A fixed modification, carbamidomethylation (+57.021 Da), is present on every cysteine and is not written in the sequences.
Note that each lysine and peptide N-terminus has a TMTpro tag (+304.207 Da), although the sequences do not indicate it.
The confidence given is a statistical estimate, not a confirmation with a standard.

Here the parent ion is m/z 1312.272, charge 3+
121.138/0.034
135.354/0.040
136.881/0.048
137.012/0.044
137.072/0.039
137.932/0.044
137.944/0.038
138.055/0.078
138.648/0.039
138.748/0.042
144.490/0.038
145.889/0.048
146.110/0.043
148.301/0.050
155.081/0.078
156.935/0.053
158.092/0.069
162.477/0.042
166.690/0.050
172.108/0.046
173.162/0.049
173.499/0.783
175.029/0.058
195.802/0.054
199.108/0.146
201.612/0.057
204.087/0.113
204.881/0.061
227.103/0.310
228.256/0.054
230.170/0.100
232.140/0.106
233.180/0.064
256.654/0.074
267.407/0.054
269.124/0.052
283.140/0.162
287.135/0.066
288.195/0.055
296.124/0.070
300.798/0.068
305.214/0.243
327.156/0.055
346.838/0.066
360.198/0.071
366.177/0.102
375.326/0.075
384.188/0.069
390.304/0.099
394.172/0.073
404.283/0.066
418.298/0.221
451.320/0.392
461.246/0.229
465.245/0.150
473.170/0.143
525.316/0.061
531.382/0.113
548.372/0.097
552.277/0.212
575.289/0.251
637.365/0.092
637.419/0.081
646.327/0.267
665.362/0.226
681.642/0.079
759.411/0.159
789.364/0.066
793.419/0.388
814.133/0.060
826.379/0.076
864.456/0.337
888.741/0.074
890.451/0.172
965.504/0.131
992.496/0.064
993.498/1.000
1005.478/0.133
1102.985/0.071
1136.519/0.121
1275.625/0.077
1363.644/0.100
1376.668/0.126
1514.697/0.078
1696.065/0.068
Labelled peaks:
155.081	internal PG
158.092	y1-NH3
199.108	internal TP
227.103	internal EP
232.140	y2
269.124	internal GQT-H2O
283.140	internal PGQ
287.135	internal GQT
305.214	cleaved tag
360.198	y3
384.188	internal PGQT
461.246	y4
465.245	b1
473.170	internal PEMD
552.277	b2
575.289	y5
637.365	a3
646.327	y6
665.362	b3
759.411	y7
793.419	b4
864.456	b5
890.451	y8
965.504	a6
993.498	b6
1005.478	y9
1136.519	y10
1275.625	b9
1363.644	y12
1376.668	b10
Ranking:
* CSLQAEPGQTPESQGGPAPEMDNLMDMLANTQGR | 0.99
PTMs: only the fixed ones
Share of listed intensity explained: 55%
Backbone bonds with an ion: 18 of 33
Source protein: Purkinje cell protein 2 (Pcp2, A0A8I5ZW35)
Species: Rattus norvegicus
Stretches of unproven order: P7-Q9, P11-D22, N23-L24, G33-R34

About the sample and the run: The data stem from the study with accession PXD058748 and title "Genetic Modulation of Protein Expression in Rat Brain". organism=Rattus norvegicus. Recorded for this sample: material: whole brain. The peptides result from digestion with trypsin. Acquisition details: instrument Orbitrap Fusion, fragmentation HCD.